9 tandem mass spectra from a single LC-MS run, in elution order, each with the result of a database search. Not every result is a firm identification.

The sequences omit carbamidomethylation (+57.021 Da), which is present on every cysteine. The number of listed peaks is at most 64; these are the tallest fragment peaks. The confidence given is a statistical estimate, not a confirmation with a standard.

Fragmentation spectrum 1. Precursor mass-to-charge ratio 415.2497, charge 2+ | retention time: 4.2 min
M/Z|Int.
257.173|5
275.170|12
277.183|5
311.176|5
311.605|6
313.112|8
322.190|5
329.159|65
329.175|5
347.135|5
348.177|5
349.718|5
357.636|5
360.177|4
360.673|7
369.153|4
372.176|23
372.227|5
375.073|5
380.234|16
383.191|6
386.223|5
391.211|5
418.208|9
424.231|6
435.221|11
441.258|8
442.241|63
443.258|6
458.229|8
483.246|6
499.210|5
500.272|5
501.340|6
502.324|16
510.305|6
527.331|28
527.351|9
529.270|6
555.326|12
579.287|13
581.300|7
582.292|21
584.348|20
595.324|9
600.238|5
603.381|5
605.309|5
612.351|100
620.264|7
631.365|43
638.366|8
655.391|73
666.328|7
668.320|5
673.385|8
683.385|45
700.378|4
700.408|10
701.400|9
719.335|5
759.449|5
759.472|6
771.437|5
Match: RGDIIGAK (0.80)
Matched peaks: 275.17 is y3 | 501.34 is y5 | 673.39 is y7 | 329.16 is b3 | 442.24 is b4 | 555.33 is b5 | 612.35 is b6 | 683.39 is b7 | 424.23 is b4-H2O | 595.32 is b6-NH3 | 527.33 is a5 | 584.35 is a6 | 655.39 is a7

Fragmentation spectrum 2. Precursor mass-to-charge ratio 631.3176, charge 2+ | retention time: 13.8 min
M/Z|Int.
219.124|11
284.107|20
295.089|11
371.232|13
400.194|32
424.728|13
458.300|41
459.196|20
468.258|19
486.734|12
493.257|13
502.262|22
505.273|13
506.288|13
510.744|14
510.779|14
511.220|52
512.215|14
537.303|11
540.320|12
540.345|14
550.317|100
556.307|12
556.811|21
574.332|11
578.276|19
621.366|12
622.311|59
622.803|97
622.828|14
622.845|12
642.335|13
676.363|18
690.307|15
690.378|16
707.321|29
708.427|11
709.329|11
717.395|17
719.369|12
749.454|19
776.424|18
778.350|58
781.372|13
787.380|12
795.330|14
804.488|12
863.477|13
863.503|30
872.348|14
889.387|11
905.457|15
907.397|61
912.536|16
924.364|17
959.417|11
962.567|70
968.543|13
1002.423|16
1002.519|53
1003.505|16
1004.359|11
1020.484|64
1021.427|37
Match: QLLEAEDKCR (0.45); or QLIEAEDKCR (0.45)
The sequence fits with Ile and with Leu.
Matched peaks, taking the likeliest candidate: 578.28 is y4 | 707.32 is y5 | 778.35 is y6 | 907.40 is y7 | 1020.48 is y8 | 510.74 is y8^2 | 889.39 is y7-H2O | 537.30 is b5-H2O | 781.37 is b7-H2O | 622.31 is parent-H2O^2 | 622.80 is parent-NH3^2
Another precursor seems to contribute: YHVNKYPTLK (2+), giving 458.30 is y4 | 621.37 is y5 | 642.34 is b5 | 749.45 is y6 | 863.50 is y7 | 962.57 is y8 | 1003.51 is b8

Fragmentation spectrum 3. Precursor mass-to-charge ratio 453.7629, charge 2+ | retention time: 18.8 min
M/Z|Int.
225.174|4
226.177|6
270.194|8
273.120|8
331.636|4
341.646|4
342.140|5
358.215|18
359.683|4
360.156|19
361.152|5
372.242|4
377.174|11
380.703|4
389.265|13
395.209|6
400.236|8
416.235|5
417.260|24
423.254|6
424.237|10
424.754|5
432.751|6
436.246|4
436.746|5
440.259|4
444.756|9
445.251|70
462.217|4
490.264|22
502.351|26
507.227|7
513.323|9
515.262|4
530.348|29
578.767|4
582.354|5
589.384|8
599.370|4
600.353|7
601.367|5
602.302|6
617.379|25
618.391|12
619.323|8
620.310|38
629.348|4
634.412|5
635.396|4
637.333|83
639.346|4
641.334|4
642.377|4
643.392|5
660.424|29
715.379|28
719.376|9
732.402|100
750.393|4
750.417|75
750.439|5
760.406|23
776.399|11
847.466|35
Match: RLFISDR (0.95)
Bonds covered: 6 of 6
Matched peaks: 490.26 is y4 | 637.33 is y5 | 750.42 is y6 | 270.19 is b2 | 417.26 is b3 | 530.35 is b4 | 617.38 is b5 | 732.40 is b6 | 273.12 is y2-NH3 | 360.16 is y3-NH3 | 619.32 is y5-H2O | 620.31 is y5-NH3 | 400.24 is b3-NH3 | 513.32 is b4-NH3 | 599.37 is b5-H2O | 600.35 is b5-NH3 | 715.38 is b6-NH3 | 389.27 is a3 | 502.35 is a4 | 589.38 is a5 | 444.76 is parent-H2O^2 | 445.25 is parent-NH3^2

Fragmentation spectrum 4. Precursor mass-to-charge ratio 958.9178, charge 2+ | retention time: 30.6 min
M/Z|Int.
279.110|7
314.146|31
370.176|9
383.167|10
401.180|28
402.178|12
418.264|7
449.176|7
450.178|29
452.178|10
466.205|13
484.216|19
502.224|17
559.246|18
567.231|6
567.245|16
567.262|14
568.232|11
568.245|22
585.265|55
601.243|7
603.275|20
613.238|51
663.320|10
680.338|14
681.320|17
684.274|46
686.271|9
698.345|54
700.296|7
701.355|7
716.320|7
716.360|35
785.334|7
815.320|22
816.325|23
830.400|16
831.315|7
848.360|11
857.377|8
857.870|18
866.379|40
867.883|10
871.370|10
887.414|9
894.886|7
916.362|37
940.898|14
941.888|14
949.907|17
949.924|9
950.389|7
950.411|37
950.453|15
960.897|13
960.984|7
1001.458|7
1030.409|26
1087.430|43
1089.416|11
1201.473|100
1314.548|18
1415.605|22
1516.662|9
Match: no peptide assigned

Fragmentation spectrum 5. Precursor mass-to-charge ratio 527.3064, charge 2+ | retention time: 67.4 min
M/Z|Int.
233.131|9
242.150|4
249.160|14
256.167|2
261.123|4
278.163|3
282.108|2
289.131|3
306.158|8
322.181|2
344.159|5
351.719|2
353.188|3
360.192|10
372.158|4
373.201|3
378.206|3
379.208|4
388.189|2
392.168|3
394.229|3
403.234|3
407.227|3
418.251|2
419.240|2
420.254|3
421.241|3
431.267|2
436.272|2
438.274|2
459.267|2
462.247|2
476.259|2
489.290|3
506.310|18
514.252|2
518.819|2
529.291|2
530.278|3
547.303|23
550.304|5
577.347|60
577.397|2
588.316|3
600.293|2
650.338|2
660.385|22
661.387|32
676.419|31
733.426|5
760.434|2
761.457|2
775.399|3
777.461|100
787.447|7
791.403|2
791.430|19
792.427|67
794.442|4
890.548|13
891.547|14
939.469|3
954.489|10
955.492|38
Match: YLTVAAIFR (0.95)
Bonds covered: 6 of 8
Matched peaks: 322.18 is y2 | 506.31 is y4 | 577.35 is y5 | 676.42 is y6 | 777.46 is y7 | 890.55 is y8 | 378.21 is b3 | 418.25 is y3-NH3 | 489.29 is y4-NH3 | 760.43 is y7-NH3 | 360.19 is b3-H2O | 459.27 is b4-H2O | 249.16 is a2 | 242.15 is internal VAA | 256.17 is internal AAI | 403.23 is internal AAIF | 891.55 is y8 13C

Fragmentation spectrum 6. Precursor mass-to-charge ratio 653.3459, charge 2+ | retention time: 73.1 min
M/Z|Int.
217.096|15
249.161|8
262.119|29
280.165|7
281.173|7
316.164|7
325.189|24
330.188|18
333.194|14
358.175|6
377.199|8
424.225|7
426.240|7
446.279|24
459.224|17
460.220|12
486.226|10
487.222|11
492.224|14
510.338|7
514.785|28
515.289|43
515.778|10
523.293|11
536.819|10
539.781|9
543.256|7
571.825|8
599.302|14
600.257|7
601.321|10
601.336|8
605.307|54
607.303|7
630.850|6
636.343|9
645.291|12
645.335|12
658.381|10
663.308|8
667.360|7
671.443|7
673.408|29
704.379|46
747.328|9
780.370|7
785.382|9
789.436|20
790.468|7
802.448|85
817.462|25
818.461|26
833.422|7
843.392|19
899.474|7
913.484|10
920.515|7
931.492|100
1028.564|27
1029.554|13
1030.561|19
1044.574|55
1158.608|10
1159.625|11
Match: FNLEENILWK (0.99)
Bonds covered: 8 of 9
From protein: G patch domain-containing protein 11 (KXQ929_LOCUS47169, A0A820JPP5)
Matched peaks: 333.19 is y2 | 446.28 is y3 | 673.41 is y5 | 802.45 is y6 | 931.49 is y7 | 1044.57 is y8 | 1158.61 is y9 | 262.12 is b2 | 747.33 is b6 | 316.16 is y2-NH3 | 913.48 is y7-H2O | 358.18 is b3-NH3 | 486.23 is b4-H2O | 487.22 is b4-NH3 | 843.39 is b7-NH3

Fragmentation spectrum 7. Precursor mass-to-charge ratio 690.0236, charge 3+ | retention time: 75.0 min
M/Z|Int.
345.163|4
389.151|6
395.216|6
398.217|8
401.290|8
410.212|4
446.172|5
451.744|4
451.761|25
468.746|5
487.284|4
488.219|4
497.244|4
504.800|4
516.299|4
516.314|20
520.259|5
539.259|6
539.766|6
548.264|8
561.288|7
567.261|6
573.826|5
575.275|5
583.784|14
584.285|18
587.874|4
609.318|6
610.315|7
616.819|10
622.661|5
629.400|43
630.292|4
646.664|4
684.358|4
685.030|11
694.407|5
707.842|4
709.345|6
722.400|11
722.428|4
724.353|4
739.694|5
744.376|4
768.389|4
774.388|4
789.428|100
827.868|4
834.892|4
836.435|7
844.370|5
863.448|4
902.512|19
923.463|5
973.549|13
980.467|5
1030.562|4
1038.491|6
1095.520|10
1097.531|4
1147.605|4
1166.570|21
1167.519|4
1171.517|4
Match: no peptide assigned

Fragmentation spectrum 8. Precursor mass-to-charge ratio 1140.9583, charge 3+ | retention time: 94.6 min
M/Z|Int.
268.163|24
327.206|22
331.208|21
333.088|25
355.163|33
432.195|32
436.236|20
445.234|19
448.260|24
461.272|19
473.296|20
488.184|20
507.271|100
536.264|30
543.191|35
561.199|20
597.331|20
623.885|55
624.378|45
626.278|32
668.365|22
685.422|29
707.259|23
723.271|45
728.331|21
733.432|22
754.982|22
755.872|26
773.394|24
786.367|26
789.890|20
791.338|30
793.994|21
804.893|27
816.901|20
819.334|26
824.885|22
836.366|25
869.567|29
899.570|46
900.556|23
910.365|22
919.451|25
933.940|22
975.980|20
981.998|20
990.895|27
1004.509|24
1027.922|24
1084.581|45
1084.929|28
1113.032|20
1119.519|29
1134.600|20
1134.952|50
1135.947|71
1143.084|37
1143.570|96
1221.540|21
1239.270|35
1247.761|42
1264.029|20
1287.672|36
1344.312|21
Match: unassigned

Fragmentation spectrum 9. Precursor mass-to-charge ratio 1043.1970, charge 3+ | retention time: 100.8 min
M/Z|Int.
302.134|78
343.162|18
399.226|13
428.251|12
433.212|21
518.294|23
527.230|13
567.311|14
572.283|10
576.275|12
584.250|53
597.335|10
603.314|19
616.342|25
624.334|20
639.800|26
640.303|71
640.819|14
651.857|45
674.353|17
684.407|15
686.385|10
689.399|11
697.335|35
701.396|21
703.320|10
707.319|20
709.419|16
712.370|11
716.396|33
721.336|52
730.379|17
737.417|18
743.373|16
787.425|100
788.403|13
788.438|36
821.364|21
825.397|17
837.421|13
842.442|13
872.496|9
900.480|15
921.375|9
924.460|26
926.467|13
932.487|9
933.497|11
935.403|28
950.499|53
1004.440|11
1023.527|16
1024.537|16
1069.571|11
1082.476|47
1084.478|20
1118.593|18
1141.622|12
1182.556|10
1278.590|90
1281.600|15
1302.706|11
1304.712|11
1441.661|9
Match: FDGILGLAYPSIAVDGVFPVFNNMWEQK (0.60)
Matched peaks: 721.34 is y5 | 433.21 is b4 | 603.31 is b6 | 716.40 is b7 | 787.43 is b8 | 950.50 is b9 | 572.28 is y4-H2O | 703.32 is y5-H2O | 932.49 is b9-H2O | 343.16 is internal AVDG | 399.23 is internal DGIL | 933.50 is b9-H2O 13C

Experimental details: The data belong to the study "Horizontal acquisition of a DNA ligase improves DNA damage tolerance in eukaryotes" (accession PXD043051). Sample: Adineta vaga. Experimental condition: material: whole animal soluble protein extract. Proteins were proteolysed with trypsin. Note that the instrument was timsTOF Pro.